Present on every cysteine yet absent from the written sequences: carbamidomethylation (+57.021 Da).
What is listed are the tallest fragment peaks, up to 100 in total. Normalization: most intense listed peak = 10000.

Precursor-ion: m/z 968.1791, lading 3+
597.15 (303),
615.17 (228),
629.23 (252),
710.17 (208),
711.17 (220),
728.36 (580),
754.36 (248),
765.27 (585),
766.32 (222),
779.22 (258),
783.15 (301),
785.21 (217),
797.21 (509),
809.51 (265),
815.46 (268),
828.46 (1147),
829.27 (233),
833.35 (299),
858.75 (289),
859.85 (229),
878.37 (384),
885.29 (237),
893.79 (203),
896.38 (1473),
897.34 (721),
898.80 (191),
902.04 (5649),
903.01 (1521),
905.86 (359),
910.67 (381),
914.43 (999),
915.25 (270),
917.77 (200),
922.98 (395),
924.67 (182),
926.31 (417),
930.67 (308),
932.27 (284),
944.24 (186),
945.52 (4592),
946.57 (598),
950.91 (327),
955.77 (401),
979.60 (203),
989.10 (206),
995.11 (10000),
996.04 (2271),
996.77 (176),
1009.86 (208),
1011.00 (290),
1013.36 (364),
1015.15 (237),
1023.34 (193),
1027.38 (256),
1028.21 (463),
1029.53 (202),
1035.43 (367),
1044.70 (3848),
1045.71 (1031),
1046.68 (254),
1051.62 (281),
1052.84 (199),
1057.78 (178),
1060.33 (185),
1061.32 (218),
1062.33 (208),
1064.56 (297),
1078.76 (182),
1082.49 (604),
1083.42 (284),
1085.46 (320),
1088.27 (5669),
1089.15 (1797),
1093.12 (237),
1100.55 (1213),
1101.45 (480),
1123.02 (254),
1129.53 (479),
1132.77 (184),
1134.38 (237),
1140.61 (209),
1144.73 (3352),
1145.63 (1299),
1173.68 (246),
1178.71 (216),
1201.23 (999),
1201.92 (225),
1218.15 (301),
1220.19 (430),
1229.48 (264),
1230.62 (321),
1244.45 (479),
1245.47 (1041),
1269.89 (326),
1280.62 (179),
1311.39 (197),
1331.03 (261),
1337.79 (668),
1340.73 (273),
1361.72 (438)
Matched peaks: 1340.73 [y12] | 828.46 [y15^2 +PAF] | 902.04 [y16^2 +F] | 945.52 [y17^2 +S] | 995.11 [y18^2 +V] | 1044.70 [y19^2 +V] | 1088.27 [y20^2 +S] | 1144.73 [y21^2 +L] | 1201.23 [y22^2 +L] | 728.36 [b7] | 815.46 [b8 +S] | 914.43 [b9 +V] | 1100.55 [b11 +VS] | 896.38 [b9-H2O] | 897.34 [b9-H2O+i] | 915.25 [b9+i] | 1101.45 [b11+i]
Peptide matches:
1. EVDASLLSVVSFPAFAVEDSHLVELTK	firm, 99%
Modifications: none
Formula: C132H208N30O43
Monoisotopic mass: 2901.5012 Da
Precursor error: +4.9 ppm
Intensity explained: 57%
Backbone bonds with an ion: 9 of 26
Neutral mass: 2901.515 Da

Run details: Digest: trypsin. The spectra were recorded with CID fragmentation. Fragment masses are of low resolution, good to about 0.5 m/z.